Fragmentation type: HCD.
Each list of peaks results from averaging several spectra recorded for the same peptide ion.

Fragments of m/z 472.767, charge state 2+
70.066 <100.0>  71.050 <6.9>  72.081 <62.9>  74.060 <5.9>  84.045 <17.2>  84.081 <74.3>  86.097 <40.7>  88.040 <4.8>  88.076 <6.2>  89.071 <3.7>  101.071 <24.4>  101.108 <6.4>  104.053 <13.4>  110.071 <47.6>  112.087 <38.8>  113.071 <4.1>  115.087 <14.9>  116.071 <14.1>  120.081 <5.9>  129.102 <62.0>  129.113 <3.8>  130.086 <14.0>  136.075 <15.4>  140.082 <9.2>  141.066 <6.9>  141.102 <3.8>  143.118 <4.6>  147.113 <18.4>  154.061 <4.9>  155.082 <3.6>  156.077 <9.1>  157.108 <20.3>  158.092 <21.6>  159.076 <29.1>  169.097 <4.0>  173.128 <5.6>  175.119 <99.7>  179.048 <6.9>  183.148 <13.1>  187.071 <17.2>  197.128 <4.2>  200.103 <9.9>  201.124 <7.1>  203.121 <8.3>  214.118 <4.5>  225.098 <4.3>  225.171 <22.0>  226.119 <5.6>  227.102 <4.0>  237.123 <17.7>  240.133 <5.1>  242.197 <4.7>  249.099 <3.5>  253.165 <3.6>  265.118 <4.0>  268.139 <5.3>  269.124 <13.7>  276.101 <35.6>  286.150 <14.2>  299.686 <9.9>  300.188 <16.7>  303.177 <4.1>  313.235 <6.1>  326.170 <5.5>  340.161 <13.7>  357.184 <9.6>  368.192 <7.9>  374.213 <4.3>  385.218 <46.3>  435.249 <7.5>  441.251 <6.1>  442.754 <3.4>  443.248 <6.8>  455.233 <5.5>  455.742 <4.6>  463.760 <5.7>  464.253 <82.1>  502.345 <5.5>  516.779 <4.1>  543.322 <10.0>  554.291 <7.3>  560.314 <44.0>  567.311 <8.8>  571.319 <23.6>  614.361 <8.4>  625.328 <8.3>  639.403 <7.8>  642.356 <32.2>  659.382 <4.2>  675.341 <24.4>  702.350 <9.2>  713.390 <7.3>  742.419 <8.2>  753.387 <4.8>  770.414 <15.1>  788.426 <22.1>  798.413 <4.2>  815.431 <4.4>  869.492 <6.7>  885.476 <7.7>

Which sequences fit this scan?
RIDSVAQR, 0.99

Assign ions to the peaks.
{"y1": 175.12, "precursor-NH3(2+)": 464.25, "imm V": 72.08, "b3": 385.22, "y5": 560.31, "imm L/I": 86.10, "imm R-NH3": 112.09, "b6": 642.36, "imm Q": 101.07, "y6": 675.34, "b5": 571.32, "y7": 788.43, "y1-NH3": 158.09, "y1-H2O": 157.11, "imm Q-NH3": 84.05, "b7": 770.41, "y2-NH3": 286.15, "a5": 543.32, "y3-NH3": 357.18, "a6": 614.36, "b6-NH3": 625.33, "a7": 742.42, "b3-NH3": 368.19, "b5-NH3": 554.29, "precursor-H2O(2+)": 463.76, "b7-NH3": 753.39, "imm D": 88.04, "a2": 242.20, "y3": 374.21, "y2": 303.18, "a1": 129.11, "b2-NH3": 253.17}

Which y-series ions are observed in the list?
y1, y2, y3, y5, y6 and y7.

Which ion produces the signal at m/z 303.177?
m/z 303.177: y2, the last 2 residues (QR), charge 1+.

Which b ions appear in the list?
b3, b5, b6 and b7.